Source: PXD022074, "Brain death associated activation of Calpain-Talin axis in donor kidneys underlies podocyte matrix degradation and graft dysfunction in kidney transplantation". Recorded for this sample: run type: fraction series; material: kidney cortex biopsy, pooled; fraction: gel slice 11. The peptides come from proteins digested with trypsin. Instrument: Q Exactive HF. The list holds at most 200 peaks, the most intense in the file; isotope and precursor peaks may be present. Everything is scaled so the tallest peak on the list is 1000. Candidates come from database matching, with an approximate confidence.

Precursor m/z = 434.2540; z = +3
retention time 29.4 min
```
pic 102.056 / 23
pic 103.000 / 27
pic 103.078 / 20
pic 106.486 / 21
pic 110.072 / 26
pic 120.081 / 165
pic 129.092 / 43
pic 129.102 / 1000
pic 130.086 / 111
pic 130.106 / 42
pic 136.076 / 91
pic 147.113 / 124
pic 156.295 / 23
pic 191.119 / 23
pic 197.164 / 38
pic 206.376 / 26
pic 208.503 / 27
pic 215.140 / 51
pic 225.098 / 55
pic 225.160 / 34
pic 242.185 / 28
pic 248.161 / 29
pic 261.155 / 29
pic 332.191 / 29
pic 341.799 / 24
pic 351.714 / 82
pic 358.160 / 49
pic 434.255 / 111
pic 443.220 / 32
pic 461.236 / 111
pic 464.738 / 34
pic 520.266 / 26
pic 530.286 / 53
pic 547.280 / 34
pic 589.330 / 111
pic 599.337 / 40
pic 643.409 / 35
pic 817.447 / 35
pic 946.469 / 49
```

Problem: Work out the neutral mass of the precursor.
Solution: By the relation M = (m/z − 1.00728) × 3, M is 1299.740 Da.

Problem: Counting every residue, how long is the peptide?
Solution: Its length is 11 residues.

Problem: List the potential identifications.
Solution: LKIEDIKEANK - 99%

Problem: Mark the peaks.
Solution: imm. E at 102.06 | y1-18 at 129.10 | y1-17 at 130.09 | y1-18 iso1 at 130.11 | y1 at 147.11 | b2-17 at 225.16 | b2 at 242.19 | y2 at 261.16 | y3 at 332.19 | y6(2+) at 351.71 | int IED at 358.16 | precursor(3+) at 434.26 | y4-18 at 443.22 | y4 at 461.24 | y8-18(2+) at 464.74 | y9(2+) at 530.29 | y5 at 589.33 | b5 at 599.34 | y7 at 817.45 | y8 at 946.47

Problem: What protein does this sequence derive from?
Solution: RUN and FYVE domain-containing protein 2 (RUFY2, Q8WXA3), residues 520 to 530.